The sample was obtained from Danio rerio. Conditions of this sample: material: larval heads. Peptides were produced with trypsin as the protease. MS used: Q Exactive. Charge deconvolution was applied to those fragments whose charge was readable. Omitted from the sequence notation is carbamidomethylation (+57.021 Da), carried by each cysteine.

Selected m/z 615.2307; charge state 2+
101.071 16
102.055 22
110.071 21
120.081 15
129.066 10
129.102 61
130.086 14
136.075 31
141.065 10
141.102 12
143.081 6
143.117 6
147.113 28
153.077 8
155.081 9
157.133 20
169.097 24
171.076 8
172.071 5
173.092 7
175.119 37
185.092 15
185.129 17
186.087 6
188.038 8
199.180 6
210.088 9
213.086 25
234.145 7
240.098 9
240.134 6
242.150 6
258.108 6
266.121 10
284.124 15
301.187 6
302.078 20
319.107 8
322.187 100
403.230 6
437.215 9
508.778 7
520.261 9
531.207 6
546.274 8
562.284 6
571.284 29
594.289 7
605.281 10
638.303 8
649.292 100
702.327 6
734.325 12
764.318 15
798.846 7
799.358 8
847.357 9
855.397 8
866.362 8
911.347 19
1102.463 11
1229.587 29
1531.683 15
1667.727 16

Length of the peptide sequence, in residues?
It contains 10 residues.

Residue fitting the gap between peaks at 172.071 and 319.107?
The residue mass of methionine (M) with oxidation is 147.035, which matches the gap of 147.036.

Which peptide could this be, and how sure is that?
NGM(ox)M(ox)DPDDFR (99%)

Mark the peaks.
ion	m/z
y5	649.292
y2	322.187
y1	175.119
b3-NH3	302.078
y7	911.347
y6	764.318
immonium F	120.081
y7-CH4SO	847.357
y3	437.215
b3	319.107
b2	172.071

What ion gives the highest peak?
m/z 649.292 represents y5, namely the last 5 residues (PDDFR), charge 1+.